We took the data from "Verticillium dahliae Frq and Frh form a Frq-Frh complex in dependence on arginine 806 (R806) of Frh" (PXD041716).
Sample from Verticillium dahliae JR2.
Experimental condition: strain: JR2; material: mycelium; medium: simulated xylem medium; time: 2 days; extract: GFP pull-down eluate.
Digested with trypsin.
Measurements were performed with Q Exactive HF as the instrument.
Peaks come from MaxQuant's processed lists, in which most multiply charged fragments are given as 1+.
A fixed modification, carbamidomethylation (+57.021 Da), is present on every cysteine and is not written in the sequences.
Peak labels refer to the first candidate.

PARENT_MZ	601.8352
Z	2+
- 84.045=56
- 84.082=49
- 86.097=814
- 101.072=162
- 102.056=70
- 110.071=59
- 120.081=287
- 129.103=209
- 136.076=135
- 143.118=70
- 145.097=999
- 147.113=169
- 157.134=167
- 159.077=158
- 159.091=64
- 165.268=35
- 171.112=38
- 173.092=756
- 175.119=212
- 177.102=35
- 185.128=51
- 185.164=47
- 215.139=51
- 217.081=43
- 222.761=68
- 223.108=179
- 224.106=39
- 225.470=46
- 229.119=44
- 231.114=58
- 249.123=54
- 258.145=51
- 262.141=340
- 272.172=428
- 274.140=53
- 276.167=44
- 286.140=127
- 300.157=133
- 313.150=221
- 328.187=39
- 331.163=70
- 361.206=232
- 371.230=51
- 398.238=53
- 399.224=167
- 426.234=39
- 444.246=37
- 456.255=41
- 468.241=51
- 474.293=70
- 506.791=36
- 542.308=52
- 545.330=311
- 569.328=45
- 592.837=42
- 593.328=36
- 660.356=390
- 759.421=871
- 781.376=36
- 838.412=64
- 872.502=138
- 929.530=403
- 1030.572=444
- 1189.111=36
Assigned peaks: 147.113 y1; 262.141 y2; 361.206 y3; 474.293 y4; 545.330 y5; 660.356 y6; 759.421 y7; 872.502 y8; 929.530 y9; 1030.572 y10; 173.092 b2; 274.140 b3; 331.163 b4; 444.246 b5; 129.103 y1-H2O; 506.791 y10-H2O 2+; 542.308 y11-H2O 2+; 313.150 b4-H2O; 426.234 b5-H2O; 145.097 a2; 592.837 precursor-H2O 2+; 593.328 precursor-NH3 2+; 143.118 int(GI-CO); 157.134 int(AL-CO); 159.077 int(TG); 171.112 int(GI); 185.128 int(AL); 286.140 int(VDA); 300.157 int(DAL); 328.187 int(IVD); 371.230 int(TGIV); 399.224 int(IVDA); 84.082 immonium K-NH3; 86.097 immonium L/I
Match: TATGIVDALVDK (99%)
Mods: none
Molecular formula: C52H91N13O19
Theoretical neutral mass: 1201.6554 Da
Bond coverage: 10 of 11
Source protein: protein disulfide-isomerase (BJF96_g9513, A0A2J8DXY0)
Taxon: Verticillium dahliae
Residues whose order the peaks leave open: T1-A2